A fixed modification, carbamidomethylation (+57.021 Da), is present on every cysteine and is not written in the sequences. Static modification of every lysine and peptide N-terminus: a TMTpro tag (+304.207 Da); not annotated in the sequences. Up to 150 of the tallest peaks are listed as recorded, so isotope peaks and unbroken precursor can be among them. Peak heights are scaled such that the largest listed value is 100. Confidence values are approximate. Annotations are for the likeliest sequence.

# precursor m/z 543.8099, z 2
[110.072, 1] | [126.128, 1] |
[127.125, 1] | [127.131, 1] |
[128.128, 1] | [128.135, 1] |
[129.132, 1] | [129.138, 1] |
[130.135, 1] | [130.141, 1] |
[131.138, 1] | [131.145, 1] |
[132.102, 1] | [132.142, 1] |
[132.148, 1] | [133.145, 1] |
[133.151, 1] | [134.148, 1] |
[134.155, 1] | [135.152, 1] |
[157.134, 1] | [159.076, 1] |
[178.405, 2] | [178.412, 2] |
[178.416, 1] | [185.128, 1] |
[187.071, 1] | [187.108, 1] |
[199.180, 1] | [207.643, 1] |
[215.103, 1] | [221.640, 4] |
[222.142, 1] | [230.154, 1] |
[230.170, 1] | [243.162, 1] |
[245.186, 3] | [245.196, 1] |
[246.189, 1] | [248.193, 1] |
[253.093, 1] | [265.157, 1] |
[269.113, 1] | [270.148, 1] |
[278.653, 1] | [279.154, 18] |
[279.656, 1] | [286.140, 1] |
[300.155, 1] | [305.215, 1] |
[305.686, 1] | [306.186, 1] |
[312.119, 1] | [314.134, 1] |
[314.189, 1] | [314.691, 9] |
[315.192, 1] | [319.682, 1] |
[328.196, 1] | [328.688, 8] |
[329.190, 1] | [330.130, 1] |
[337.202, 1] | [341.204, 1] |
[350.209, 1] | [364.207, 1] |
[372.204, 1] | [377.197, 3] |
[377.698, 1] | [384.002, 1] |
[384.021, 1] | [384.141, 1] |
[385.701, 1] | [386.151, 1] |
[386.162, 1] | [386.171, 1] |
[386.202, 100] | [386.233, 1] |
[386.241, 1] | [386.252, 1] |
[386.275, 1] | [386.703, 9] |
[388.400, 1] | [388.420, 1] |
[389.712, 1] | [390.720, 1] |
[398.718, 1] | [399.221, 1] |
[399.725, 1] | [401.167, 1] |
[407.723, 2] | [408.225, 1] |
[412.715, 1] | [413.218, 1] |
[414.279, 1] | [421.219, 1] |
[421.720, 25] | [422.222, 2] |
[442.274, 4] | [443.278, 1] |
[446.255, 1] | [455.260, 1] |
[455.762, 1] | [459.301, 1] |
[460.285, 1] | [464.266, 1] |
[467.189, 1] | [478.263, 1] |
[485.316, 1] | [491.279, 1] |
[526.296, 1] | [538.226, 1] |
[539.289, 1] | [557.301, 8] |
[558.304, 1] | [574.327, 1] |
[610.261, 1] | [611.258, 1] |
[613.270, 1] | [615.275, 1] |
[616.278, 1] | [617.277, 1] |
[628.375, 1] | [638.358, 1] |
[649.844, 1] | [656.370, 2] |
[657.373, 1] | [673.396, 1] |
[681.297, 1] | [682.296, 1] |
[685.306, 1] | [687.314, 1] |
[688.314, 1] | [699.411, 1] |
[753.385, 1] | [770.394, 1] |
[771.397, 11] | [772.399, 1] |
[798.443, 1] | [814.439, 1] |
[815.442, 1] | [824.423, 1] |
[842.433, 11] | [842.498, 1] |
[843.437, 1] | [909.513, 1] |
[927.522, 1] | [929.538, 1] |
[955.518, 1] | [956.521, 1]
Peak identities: 386.20 is b4^2; 421.72 is b5^2; 771.40 is b4; 842.43 is b5; 557.30 is b2; 442.27 is b1; 377.20 is b4-H2O^2; 245.19 is y2; 422.22 is b5^2 isotope; 656.37 is b3; 814.44 is a5; 157.13 is internal-AL-CO; 412.72 is b5-H2O^2; 215.10 is internal-DV; 843.44 is b5 isotope; 955.52 is b6; 772.40 is b4 isotope; 187.11 is internal-DV-CO; 330.13 is internal-DVD; 414.28 is a1; 478.26 is b6^2; 558.30 is b2 isotope; 185.13 is internal-AL; 286.14 is internal-VDA; 134.15 is reporter ion; 129.13 is reporter ion; 187.07 is internal-DA; 133.15 is reporter ion; 134.16 is reporter ion; 135.15 is reporter ion; 132.15 is reporter ion; 131.14 is reporter ion; 127.13 is reporter ion; 129.14 is reporter ion; 628.38 is a3; 133.15 is reporter ion; 128.14 is reporter ion; 132.14 is reporter ion; 128.13 is reporter ion; 130.14 is reporter ion; 131.15 is reporter ion; 130.14 is reporter ion; 127.13 is reporter ion; 159.08 is internal-DA-CO; 927.52 is a6; 126.13 is reporter ion; 300.16 is internal-DAL; 305.22 is whole tag; 753.39 is b4-H2O; 401.17 is internal-DVDA; 377.70 is b4-H2O^2 isotope; 443.28 is b1 isotope; 413.22 is b5-H2O^2 isotope; 657.37 is b3 isotope; 399.22 is internal-VDAL; 824.42 is b5-H2O; 246.19 is y2 isotope; 110.07 is imm(H); 956.52 is b6 isotope; 815.44 is a5 isotope; 638.36 is b3-H2O; 539.29 is b2-H2O
ID: HDVDALL
Probability correct: 0.95
Also possible: none in contention
Modifications: only the fixed ones
Calculated mass: 1085.6042 Da
Precursor error: +1.0 ppm
Explained intensity: 72%
Backbone bonds with an ion: 6 of 6
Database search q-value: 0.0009
Observed mass: 1085.605 Da
Specificity: one end was not made by the enzyme

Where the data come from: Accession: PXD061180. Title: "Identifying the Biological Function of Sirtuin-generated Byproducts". Source organism: Homo sapiens. Sample details: strain: HCT116; material: cell lysate; extract: soluble fraction after 48-58 °C heat gradient; multiplexed treatments: water control, O-acetyl-ADP-ribose, ADP-ribose, nicotinamide, NAD, AMP (1 mM each). The proteins were cleaved with trypsin. MS2 spectra: HCD, acquired on Orbitrap Fusion Lumos.